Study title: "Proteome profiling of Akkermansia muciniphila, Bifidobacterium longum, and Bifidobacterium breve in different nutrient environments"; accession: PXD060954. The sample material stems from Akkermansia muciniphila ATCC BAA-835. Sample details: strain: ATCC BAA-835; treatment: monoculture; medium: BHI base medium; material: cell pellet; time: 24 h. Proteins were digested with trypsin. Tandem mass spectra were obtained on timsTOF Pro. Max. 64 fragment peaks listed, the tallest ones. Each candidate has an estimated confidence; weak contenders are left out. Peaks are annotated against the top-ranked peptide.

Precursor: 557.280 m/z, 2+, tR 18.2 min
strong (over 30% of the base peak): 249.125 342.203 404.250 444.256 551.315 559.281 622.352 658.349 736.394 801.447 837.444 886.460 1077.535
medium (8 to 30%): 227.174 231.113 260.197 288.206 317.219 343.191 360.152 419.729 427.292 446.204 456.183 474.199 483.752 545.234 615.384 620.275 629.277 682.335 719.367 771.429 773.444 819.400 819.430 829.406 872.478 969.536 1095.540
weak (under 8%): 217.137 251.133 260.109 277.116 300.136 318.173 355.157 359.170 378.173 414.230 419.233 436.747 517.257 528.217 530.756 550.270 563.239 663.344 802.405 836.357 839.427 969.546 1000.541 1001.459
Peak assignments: 260.197 [y(2) +LK]; 317.219 [y(3) +G]; 404.250 [y(4) +S]; 551.315 [y(5) +F]; 622.352 [y(6) +A]; 736.394 [y(7) +N]; 837.444 [y(8) +T]; 419.233 [y(8)²⁺]; 277.116 [b(2) +EF]; 378.173 [b(3) +T]; 563.239 [b(5) +NA]; 719.367 [y(7)-NH3]; 819.430 [y(8)-H2O]; 483.752 [y(9)-H2O²⁺]; 360.152 [b(3)-H2O]; 474.199 [b(4)-H2O]; 545.234 [b(5)-H2O]; 836.357 [b(8)-H2O]; 249.125 [a(2)]
Best match: EFTNAFSGLK
ID confidence: confident, 99%
Modifications: none
Cleavages seen: 7 of 9